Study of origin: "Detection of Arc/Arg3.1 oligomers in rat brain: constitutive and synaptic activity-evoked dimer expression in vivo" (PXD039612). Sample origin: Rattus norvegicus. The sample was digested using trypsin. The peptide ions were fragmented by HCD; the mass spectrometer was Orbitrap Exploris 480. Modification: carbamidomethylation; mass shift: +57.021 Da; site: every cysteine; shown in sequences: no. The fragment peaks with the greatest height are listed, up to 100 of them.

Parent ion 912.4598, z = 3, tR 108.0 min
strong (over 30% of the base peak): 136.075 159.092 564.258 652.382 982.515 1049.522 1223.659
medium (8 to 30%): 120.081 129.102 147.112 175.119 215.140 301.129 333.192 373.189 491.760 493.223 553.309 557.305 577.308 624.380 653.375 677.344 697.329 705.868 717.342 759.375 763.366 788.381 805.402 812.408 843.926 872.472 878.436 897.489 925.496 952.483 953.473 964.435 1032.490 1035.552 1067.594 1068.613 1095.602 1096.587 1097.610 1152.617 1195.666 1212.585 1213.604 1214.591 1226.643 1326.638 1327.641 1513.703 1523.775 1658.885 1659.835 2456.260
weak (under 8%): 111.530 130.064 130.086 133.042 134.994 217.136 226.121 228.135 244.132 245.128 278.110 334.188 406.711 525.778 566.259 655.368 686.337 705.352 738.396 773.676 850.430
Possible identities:
  REPLGVCLGIGAWNYPFQIACWK | 0.99
PTMs: only the fixed ones | Formula: C127H187N33O31S2 | Precursor error: +2.3 ppm | Intensity explained: 67% | Source protein: 4-trimethylaminobutyraldehyde dehydrogenase (Aldh9a1, Q9JLJ3) | Position in protein: 144-166 | Observed mass: 2734.358 Da
Marked peaks: [(147.112, "y1"), (333.192, "y2"), (493.223, "y3"), (564.258, "y4"), (677.344, "y5"), (805.402, "y6"), (1049.522, "y8"), (1212.585, "y9"), (1326.638, "y10"), (553.309, "b5"), (652.382, "b6"), (812.408, "b7"), (406.711, "b7^2"), (925.496, "b8"), (982.515, "b9"), (491.760, "b9^2"), (1095.602, "b10"), (1152.617, "b11"), (1223.659, "b12"), (1523.775, "b14"), (843.926, "b15^2"), (129.102, "y1-18"), (130.086, "y1-17"), (788.381, "y6-17"), (1032.490, "y8-17"), (624.380, "a6"), (1195.666, "a12"), (228.135, "int. GIG"), (245.128, "int. PF"), (301.129, "int. WN"), (373.189, "int. VCL"), (557.305, "int. PFQIA"), (717.342, "int. PFQIAC"), (120.081, "Imm-F"), (133.042, "Imm-C(cam)"), (136.075, "Imm-Y"), (159.092, "Imm-W"), (1327.641, "y10 iso1")]